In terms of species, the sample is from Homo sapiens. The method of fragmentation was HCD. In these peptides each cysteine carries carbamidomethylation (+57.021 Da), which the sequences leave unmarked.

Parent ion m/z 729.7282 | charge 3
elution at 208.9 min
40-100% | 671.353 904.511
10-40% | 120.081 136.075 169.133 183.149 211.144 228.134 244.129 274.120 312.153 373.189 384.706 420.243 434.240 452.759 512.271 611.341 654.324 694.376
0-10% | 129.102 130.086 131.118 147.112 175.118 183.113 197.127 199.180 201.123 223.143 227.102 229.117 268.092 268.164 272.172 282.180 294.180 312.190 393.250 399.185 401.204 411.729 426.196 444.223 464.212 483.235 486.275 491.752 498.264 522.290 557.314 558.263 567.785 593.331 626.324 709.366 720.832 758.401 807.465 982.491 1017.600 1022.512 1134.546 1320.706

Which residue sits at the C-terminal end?
The residue is lysine (K).

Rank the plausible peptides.
ICVIANPVN[Deamidated]STIPITAEVFK
How sure: secure
Lower-ranked matches: nothing close

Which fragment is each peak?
[(904.511, "y_8"), (671.353, "b_6"), (312.153, "internal PVN[Deamidated]"), (452.759, "y_8++"), (373.189, "b_3"), (274.120, "b_2"), (120.081, "imm. F"), (694.376, "y_6"), (183.149, "internal IP-CO"), (611.341, "internal PITAEV"), (654.324, "b_6-NH3"), (512.271, "internal PITAE"), (211.144, "internal IP"), (147.112, "y_1"), (1320.706, "y_12"), (486.275, "b_4"), (129.102, "y_1-H2O"), (557.314, "b_5"), (593.331, "y_5"), (1017.600, "y_9"), (294.180, "y_2"), (426.196, "internal NPVN[Deamidated]"), (807.465, "y_7"), (201.123, "internal EV-CO"), (197.127, "y_3++"), (312.190, "internal TIP"), (522.290, "y_4"), (401.204, "internal TAEV"), (130.086, "y_1-NH3"), (229.117, "internal EV"), (393.250, "y_3"), (399.185, "internal PVN[Deamidated]S"), (982.491, "b_9")]

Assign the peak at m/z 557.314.
Peak at m/z 557.314, assigned b_5: the first 5 residues (ICVIA), charge 1+.

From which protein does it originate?
Malate dehydrogenase, mitochondrial (MDH2, P40926), residues 137 to 156.

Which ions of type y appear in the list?
y1, y2, y3, y4, y5, y6, y7, y8, y9 and y12.

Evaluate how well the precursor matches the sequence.
Using the theoretical m/z of 729.7292, one obtains an error of -1.3 ppm.